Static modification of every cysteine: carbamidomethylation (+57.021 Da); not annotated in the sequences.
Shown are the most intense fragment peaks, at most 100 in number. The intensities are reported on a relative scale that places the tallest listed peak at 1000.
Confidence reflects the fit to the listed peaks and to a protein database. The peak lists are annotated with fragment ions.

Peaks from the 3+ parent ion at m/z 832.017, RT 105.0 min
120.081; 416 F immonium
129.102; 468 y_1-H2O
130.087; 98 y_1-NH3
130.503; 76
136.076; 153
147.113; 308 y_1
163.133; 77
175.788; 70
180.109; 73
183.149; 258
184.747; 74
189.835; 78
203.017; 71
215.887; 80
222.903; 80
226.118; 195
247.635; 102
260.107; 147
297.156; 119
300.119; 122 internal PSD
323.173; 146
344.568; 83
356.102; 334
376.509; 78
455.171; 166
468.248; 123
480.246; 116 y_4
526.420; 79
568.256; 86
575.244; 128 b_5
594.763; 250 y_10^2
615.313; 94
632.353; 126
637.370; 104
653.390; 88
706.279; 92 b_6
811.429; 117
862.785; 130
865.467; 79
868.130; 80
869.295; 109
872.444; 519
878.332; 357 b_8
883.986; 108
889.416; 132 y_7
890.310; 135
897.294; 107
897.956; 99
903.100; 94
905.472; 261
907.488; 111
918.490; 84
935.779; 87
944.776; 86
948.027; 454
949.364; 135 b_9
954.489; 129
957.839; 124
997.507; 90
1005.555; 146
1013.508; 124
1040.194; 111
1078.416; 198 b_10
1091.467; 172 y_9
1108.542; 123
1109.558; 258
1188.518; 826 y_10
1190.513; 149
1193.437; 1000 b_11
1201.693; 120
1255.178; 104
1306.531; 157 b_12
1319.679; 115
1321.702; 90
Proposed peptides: {"DRSSEMGDAEDIPSDFFDDFAK": 0.99}
Elemental formula: C106H152N26O42S | Theoretical neutral mass: 2493.0278 Da | Explained intensity: 40% | Bond coverage: 11 of 21 | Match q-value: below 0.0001 | Protein: Serine/arginine repetitive matrix protein 1-like (LOC113503657, A0A7E5WMZ1) | Species: Trichoplusia ni

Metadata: The sample is from Trichoplusia ni. Conditions of this sample: strain: High Five cells; material: purified recombinant human UBR4/KCMF1/CALM1 complex with copurified insect proteins; extract: HisTrap affinity and size-exclusion purification. Peptides were produced with trypsin as the protease. The fragmentation method was HCD, and the measurements were made on Orbitrap Exploris 480.